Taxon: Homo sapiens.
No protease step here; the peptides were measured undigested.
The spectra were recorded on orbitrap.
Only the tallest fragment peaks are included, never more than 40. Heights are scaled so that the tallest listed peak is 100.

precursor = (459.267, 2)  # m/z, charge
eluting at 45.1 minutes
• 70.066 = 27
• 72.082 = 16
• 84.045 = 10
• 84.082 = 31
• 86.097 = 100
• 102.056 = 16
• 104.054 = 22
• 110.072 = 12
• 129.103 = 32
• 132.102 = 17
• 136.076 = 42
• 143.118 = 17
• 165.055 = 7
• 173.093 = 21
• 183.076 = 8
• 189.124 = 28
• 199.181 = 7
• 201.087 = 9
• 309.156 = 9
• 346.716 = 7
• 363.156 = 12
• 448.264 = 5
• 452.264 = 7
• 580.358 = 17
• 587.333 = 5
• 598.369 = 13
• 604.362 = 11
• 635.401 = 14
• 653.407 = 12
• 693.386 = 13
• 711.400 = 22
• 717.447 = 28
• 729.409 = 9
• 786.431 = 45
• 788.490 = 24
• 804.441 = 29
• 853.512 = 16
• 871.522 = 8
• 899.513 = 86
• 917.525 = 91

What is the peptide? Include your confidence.
EALRKMGL
Certainty: 99%

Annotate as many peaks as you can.
132.102 is y(1) | 189.124 is y(2) | 448.264 is y(4) | 604.362 is y(5) | 717.447 is y(6) | 788.490 is y(7) | 201.087 is b(2) | 598.369 is b(5) | 729.409 is b(6) | 786.431 is b(7) | 587.333 is y(5)-NH3 | 183.076 is b(2)-H2O | 452.264 is b(4)-H2O | 580.358 is b(5)-H2O | 711.400 is b(6)-H2O | 102.056 is a(1) | 173.093 is a(2) | 917.525 is parent | 84.045 is imm(E-H2O) | 84.082 is imm(K-NH3) | 86.097 is imm(L/I) | 104.054 is imm(M)

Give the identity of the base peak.
Ion: imm(L/I). m/z: 86.097. Corresponds to the immonium ion of leucine or isoleucine.

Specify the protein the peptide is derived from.
Melanoma-associated antigen D1 (MAGED1, Q9Y5V3), residues 584 to 591 (not unique: other genes encoding it, 1).

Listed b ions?
b2, b5, b6 and b7.

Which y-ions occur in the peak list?
y1, y2, y4, y5, y6 and y7.